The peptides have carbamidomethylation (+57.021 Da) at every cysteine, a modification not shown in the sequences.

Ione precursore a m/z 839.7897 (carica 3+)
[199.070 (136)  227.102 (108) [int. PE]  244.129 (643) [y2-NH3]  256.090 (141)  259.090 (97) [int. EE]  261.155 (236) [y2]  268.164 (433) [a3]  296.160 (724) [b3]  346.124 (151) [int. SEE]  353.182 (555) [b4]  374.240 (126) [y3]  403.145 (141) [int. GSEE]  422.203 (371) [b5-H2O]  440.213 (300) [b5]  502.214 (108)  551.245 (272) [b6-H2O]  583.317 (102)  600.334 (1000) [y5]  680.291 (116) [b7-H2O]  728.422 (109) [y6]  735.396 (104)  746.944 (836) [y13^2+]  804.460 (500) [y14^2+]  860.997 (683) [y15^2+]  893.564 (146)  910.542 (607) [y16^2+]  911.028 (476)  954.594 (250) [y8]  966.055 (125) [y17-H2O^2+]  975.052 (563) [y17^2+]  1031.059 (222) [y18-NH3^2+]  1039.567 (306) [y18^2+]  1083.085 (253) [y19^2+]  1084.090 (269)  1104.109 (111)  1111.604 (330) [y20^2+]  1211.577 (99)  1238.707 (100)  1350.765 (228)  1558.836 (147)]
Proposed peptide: [Gln->pyro-Glu]-QAIGSEEVIDVRPADLIKPELNK
Chance of being right: 0.99
PTMs: cyclisation to pyroglutamate on the N-terminus; Formula: C111H185N29O37; Theoretical neutral mass: 2516.3486 Da; Error: -0.5 ppm; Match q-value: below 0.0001; Protein match: Probable transcarboxylase subunit (PA5435, Q9HTD1); Location: 393-415; Measured neutral mass: 2516.347 Da

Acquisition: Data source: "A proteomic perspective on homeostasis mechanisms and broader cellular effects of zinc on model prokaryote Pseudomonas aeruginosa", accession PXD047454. Sample from Pseudomonas aeruginosa PAO1. Cell pellets lysed in HEPES/SDS, benzonase, DTT/iodoacetamide, magnetic bead (SP3-like) clean-up, trypsin digestion; C18 nanoLC 240-min gradient on Q Exactive, DDA top10 and DIA 24 m/z windows. The peptides come from proteins digested with trypsin. MS used: Q Exactive.